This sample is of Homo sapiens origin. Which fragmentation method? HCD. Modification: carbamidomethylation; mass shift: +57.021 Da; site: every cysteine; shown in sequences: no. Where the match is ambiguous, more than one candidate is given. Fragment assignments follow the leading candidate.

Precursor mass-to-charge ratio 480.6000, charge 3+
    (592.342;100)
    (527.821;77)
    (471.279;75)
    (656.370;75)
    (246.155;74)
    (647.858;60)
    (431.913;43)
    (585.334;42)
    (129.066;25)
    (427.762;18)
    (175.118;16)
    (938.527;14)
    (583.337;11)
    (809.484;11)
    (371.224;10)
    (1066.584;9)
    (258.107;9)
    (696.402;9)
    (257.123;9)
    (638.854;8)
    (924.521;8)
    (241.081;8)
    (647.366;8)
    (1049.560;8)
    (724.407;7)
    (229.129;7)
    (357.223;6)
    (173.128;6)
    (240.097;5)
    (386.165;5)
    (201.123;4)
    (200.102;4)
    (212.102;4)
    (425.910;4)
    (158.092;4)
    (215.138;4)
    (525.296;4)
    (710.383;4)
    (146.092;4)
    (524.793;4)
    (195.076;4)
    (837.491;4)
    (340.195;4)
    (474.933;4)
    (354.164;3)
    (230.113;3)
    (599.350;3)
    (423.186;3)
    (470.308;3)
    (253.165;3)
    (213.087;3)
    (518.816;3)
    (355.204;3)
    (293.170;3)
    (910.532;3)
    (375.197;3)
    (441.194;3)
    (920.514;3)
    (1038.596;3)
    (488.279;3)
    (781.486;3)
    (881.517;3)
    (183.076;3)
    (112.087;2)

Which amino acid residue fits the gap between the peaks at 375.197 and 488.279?
The interval measures 113.082 and matches leucine or isoleucine (L/I), residue mass 113.084.

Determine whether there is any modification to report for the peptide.
Modifications to report: none.

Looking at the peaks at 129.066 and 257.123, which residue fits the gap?
Peak-to-peak difference 128.057; matches glutamine (Q), residue mass 128.059.

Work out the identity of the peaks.
y1 +R at 175.12, y2 +A at 246.16, y3 +E at 375.20, y4 +L at 488.28, y5 +P at 585.33, y5(2+) at 293.17, y6(2+) +R at 371.22, y7(2+) +L at 427.76, y8(2+) +S at 471.28, y9(2+) +L at 527.82, y10(2+) +E at 592.34, y11(2+) +Q at 656.37, b2 +GA at 129.07, b3 +Q at 257.12, b4 +E at 386.17, y1-NH3 at 158.09, y6-NH3 at 724.41, y7-NH3 at 837.49, y8-NH3 at 924.52, y9-H2O(2+) at 518.82, y10-H2O(2+) at 583.34, y11-H2O(2+) at 647.37, y11-NH3(2+) at 647.86, b3-NH3 at 240.10, b10-NH3(2+) at 524.79, a3 at 229.13, int. LS-CO at 173.13, int. AQ at 200.10, int. LS at 201.12, int. QE-CO at 230.11, int. QE at 258.11, int. SLR at 357.22, int. LSLR at 470.31, imm. R-NH3 at 112.09, b10-NH3(2+) M+1 at 525.30

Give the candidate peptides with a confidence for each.
GAQELSLRPLEAR (confidence 90%)